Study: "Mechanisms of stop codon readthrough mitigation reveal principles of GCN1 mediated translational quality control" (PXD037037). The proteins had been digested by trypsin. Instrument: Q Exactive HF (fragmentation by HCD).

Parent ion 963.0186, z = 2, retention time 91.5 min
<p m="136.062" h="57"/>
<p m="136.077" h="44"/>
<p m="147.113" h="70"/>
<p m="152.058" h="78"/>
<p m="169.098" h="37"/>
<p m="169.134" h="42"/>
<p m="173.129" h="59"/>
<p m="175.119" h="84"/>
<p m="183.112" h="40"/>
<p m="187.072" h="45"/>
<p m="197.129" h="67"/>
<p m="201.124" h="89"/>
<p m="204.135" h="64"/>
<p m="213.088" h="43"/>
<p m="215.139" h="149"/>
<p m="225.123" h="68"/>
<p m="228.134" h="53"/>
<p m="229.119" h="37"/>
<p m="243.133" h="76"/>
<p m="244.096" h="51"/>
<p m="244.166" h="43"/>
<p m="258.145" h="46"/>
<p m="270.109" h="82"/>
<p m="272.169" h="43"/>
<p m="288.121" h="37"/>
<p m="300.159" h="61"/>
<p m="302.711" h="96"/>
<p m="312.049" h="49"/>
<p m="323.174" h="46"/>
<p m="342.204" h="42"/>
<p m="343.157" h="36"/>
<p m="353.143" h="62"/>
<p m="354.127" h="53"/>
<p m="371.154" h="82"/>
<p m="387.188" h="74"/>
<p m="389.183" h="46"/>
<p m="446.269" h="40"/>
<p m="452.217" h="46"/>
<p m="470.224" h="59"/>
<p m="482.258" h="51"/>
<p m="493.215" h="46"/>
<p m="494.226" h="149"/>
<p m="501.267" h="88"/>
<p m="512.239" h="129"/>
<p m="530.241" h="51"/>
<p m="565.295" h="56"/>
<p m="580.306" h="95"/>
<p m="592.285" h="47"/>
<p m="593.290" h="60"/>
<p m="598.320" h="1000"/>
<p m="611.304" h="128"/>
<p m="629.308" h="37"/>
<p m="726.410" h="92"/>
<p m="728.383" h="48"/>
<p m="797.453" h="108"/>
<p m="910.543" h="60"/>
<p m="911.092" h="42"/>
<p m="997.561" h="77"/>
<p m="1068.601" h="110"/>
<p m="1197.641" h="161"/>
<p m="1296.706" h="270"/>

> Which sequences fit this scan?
{"ELEGTVVEASLAKPPQEK": 0.99}

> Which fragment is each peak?
598.320: y_5+; 1296.706: y_12+; 1197.641: y_11+; 215.139: a_2+; 512.239: b_5-H2O+; 611.304: b_6-H2O+; 1068.601: y_10+; 797.453: y_7+; 580.306: y_5-H2O+; 726.410: y_6+; 201.124: int(TV); 501.267: y_4+; 270.109: int(EGT-H2O); 997.561: y_9+; 243.133: b_2+; 387.188: y_3-NH3+; 147.113: y_1+; 225.123: b_2-H2O+; 910.543: y_8+; 173.129: int(TV-CO); 530.241: b_5+; 728.383: b_7+; 258.145: y_2-H2O+; 187.072: int(EG); 183.112: int(TV-H2O); 288.121: int(EGT); 229.119: int(VE); 629.308: b_6+

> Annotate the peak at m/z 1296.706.
m/z: 1296.706 | Ion: y_12+ | Description: the last 12 residues (VEASLAKPPQEK), charge 1+

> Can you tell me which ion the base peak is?
The signal at m/z 598.320 corresponds to y_5+, namely the last 5 residues (PPQEK), charge 1+.

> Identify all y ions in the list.
y1, y4, y5, y6, y7, y8, y9, y10, y11 and y12.

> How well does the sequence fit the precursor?
Theory gives m/z 963.0149; the error is then +3.8 ppm.